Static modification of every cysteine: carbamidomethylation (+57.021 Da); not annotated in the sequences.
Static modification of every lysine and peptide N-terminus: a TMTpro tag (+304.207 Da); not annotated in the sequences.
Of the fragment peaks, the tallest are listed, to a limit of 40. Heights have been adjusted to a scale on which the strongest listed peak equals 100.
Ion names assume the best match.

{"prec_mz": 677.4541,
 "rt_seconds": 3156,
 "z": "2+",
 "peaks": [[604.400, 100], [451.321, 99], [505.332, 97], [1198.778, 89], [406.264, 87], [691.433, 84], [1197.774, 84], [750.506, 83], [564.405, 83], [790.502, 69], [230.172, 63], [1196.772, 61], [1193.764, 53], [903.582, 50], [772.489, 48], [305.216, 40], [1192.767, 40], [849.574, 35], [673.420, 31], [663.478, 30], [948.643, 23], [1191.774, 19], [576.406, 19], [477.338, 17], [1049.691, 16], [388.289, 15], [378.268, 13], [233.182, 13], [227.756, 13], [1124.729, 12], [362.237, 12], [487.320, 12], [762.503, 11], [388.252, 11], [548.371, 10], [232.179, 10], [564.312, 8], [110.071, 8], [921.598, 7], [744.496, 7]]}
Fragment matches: y1+ +K = 451.321, y2+ +L = 564.405, y3+ +V = 663.478, y4+ +S = 750.506, y5+ +V = 849.574, y6+ +V = 948.643, b1+ +T = 406.264, b2+ +V = 505.332, b3+ +V = 604.400, b4+ +S = 691.433, b5+ +V = 790.502, b6+ +L = 903.582, b2-H2O+ = 487.320, b4-H2O+ = 673.420, b5-H2O+ = 772.489, a1+ = 378.268, a2+ = 477.338, a3+ = 576.406, a5+ = 762.503, tag ion = 305.216
Putative IDs:
  TVVSVLK, 99%
PTMs: only the fixed ones
Molecular formula: C50[13C]14H114N10[15N]4O16
Matched intensity: 65%
Bond coverage: 6 of 6
Protein match: Polypeptide N-acetylgalactosaminyltransferase 2 (GALNT2, Q10471)
Location: 155-161
Protein's organism: Homo sapiens
Observed mass: 1352.894 Da

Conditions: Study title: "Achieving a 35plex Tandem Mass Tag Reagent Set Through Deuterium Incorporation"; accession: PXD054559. The sample was prepared from Homo sapiens. The sample: material: cells. Protease: trypsin. Fragmentation was carried out by HCD.